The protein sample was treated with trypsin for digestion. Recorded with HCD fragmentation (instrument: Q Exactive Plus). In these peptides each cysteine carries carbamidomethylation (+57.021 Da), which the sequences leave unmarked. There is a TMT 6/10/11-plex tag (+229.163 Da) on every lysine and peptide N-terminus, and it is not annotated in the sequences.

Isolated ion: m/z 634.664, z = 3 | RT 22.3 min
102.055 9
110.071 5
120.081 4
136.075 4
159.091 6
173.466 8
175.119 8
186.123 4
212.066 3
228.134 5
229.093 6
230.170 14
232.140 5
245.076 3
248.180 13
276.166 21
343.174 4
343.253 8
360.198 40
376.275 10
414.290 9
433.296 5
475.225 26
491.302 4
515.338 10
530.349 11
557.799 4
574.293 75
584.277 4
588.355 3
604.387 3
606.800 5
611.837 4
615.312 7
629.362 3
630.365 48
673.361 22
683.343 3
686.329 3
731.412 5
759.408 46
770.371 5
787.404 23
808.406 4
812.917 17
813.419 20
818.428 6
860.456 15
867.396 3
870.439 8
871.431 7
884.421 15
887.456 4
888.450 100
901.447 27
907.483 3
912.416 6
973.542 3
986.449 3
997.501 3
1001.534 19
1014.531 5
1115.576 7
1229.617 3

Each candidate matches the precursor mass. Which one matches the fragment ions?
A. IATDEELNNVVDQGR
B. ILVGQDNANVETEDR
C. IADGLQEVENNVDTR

Answer: A

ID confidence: 0.99
Peak identities: immonium E (102.055); y1 (175.119); int(LN) (228.134); int(NN) (229.093); tag ion (230.170); y2 (232.140); int(DE) (245.076); y3-NH3 (343.174); b1 (343.253); y3 (360.198); b2 (414.290); y4 (475.225); b3 (515.338); y5 (574.293); b4 (630.365); y6 (673.361); a5 (731.412); b5 (759.408); y7-NH3 (770.371); y7 (787.404); a6 (860.456); b6-H2O (870.439); y8-NH3 (884.421); b6 (888.450); y8 (901.447); a7 (973.542); y9-NH3 (997.501); b7 (1001.534); y9 (1014.531); b8 (1115.576); b9 (1229.617)